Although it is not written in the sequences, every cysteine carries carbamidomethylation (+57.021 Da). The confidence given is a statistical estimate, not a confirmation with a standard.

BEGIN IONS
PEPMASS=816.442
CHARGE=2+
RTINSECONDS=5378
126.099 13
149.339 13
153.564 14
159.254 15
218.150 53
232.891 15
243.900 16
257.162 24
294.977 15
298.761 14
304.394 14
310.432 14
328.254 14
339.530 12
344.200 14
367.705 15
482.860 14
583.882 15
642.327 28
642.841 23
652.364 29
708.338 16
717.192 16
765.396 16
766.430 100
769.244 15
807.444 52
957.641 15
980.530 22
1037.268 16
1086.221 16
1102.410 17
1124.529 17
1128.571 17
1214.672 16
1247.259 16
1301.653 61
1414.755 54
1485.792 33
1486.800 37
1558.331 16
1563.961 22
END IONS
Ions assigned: y_2 +AK 218.150, y_6 652.364, b_8 980.530, b_11 +SSF 1301.653, b_12 +I 1414.755, b_13 +A 1485.792, b_11-18^2 642.327, precursor-18^2 807.444, b_13 M+1 1486.800
Ranking:
  RPVLNK(succ)GDSSFIAK | strong
Modifications: succinylation on K6
Elemental formula: C72H118N20O23
Cleavages seen: 4 of 13
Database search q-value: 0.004
Observed mass: 1630.869 Da
Order not fixed by the main ion series: R1-D8, S9-F11

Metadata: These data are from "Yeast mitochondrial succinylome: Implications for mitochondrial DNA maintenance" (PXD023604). Taxonomy: Saccharomyces cerevisiae. The sample: material: mitochondria (mitoplasts); genotype: wild type; extract: anti-succinyllysine enrichment. Proteolysis: trypsin. Recorded with HCD fragmentation (instrument: LTQ Orbitrap Elite).